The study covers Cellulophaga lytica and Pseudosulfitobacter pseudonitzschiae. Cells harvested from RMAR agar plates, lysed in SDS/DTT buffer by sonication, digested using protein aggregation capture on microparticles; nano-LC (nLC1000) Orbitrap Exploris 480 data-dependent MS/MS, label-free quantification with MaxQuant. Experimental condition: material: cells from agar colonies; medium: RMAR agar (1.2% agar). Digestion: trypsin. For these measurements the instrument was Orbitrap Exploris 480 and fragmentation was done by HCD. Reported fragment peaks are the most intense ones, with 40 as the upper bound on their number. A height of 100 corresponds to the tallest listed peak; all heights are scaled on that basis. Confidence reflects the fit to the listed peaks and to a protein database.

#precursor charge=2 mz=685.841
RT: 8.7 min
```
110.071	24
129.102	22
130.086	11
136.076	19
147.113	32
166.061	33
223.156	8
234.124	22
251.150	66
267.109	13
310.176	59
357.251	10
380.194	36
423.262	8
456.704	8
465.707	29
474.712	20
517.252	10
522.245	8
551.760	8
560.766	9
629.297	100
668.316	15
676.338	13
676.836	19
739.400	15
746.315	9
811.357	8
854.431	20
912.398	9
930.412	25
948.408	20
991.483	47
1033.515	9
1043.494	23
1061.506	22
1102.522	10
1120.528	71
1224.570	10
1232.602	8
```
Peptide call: IHEHDNTTIYK
Certainty: 99%
Modified residues: none
Elemental formula: C60H91N17O20
Theoretical neutral mass: 1369.6626 Da
Intensity explained: 85%
Bonds covered: 9 of 10
From protein: Transcription termination/antitermination protein NusA (nusA, F0RCH8)
Position in protein: 121-131
Species: Cellulophaga lytica
Observed mass: 1369.667 Da
Residues whose order the peaks leave open: none
Explained peaks:
```
110.071	24 <imm(H)>
129.102	22 <y1-H2O>
130.086	11 <y1-NH3>
136.076	19 <imm(Y)>
147.113	32 <y1>
166.061	33 <unknown>
223.156	8 <a2>
234.124	22 <unknown>
251.150	66 <b2>
267.109	13 <internal HE>
310.176	59 <y2>
357.251	10 <unknown>
380.194	36 <b3>
423.262	8 <y3>
456.704	8 <unknown>
465.707	29 <b8-H2O^2>
474.712	20 <b8^2>
517.252	10 <b4>
522.245	8 <b9-H2O^2>
551.760	8 <y9-H2O^2>
560.766	9 <y9^2>
629.297	100 <y10^2>
668.316	15 <unknown>
676.338	13 <unknown>
676.836	19 <precursor-H2O^2>
739.400	15 <y6>
746.315	9 <b6>
811.357	8 <unknown>
854.431	20 <y7>
912.398	9 <unknown>
930.412	25 <b8-H2O>
948.408	20 <b8>
991.483	47 <y8>
1033.515	9 <unknown>
1043.494	23 <b9-H2O>
1061.506	22 <b9>
1102.522	10 <y9-H2O>
1120.528	71 <y9>
1224.570	10 <b10>
1232.602	8 <unknown>
```